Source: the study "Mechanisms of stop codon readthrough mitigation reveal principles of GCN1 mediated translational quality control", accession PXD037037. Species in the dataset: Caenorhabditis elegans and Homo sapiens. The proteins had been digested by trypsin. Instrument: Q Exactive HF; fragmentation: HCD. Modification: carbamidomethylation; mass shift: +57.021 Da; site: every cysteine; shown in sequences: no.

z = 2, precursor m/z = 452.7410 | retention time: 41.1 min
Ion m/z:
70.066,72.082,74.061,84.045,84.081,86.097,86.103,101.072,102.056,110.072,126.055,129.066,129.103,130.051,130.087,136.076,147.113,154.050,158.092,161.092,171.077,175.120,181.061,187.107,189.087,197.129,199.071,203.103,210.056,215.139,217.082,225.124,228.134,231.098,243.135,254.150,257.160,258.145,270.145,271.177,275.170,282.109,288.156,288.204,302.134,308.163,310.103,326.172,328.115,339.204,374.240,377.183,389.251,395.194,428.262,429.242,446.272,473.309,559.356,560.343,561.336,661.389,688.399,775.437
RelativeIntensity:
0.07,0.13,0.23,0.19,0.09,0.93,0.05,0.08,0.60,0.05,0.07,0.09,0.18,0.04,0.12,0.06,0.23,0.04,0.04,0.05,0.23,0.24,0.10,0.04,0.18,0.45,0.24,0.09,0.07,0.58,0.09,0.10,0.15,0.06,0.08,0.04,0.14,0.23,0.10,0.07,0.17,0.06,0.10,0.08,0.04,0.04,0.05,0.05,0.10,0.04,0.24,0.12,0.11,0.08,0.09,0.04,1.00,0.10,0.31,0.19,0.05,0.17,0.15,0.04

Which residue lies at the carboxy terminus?
Arginine (R)

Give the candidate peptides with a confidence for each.
ESEIGTLR
Probability correct: 0.99

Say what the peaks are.
175.120 -> y1, 288.204 -> y2, 389.251 -> y3, 446.272 -> y4, 559.356 -> y5, 688.399 -> y6, 775.437 -> y7, 217.082 -> b2, 158.092 -> y1-NH3, 271.177 -> y2-NH3, 428.262 -> y4-H2O, 429.242 -> y4-NH3, 199.071 -> b2-H2O, 328.115 -> b3-H2O, 102.056 -> a1, 189.087 -> a2, 197.129 -> int(TL-H2O), 215.139 -> int(TL), 74.061 -> T immonium, 84.045 -> E-H2O immonium, 86.097 -> L/I immonium
Apparently also in the isolation window: ELTSVVQK (2+, m/z 452.26): 147.113 -> y1, 243.135 -> b2, 275.170 -> y2, 374.240 -> y3, 473.309 -> y4, 560.343 -> y5, 661.389 -> y6